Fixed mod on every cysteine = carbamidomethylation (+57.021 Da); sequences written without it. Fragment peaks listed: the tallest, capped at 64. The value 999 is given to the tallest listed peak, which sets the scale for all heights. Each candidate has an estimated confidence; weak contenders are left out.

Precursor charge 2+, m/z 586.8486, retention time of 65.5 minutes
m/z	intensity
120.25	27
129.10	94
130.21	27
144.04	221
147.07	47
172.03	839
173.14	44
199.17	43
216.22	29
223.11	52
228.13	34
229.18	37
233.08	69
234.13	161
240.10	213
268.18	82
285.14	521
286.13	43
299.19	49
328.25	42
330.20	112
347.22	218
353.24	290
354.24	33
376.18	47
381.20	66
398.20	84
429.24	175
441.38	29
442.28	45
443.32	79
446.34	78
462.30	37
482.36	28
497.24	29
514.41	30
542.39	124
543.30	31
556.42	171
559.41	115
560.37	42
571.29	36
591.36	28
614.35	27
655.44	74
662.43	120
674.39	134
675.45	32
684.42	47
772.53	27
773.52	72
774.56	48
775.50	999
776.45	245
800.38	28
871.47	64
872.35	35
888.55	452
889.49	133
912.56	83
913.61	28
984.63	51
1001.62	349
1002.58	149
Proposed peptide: [Carbamyl]-QLITDLVISK, very likely
Modifications: carbamylation on the N-terminus; Calculated monoisotopic mass: 1171.6812 Da; Mass error: +1.2 ppm; Intensity explained: 74%; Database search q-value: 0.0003; Protein: Synapsin-2 (Syn2, Q64332); Protein positions: 405-414; Species: Mus musculus; Precursor neutral mass: 1171.683 Da; Residues the ladder does not order: none
Fragment ions:
147.07	y1
234.13	y2
347.22	y3
446.34	y4
559.41	y5
674.39	y6
775.50	y7
888.55	y8
1001.62	y9
172.03	b1
285.14	b2
398.20	b3
614.35	b5
129.10	y1-18
216.22	y2-18
330.20	y3-17
429.24	y4-17
542.39	y5-17
871.47	y8-17
984.63	y9-17
268.18	b2-17
381.20	b3-17
482.36	b4-17
144.04	a1
543.30	y5-17 13C
560.37	y5 13C
675.45	y6 13C
776.45	y7 13C
872.35	y8-17 13C
889.49	y8 13C
1002.58	y9 13C

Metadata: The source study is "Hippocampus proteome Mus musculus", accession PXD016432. Sampled organism(s): Mus musculus. Digestion: trypsin. MS instrument: Orbitrap Fusion ETD | fragmentation: HCD. Fragment m/z values are accurate only to about 0.5.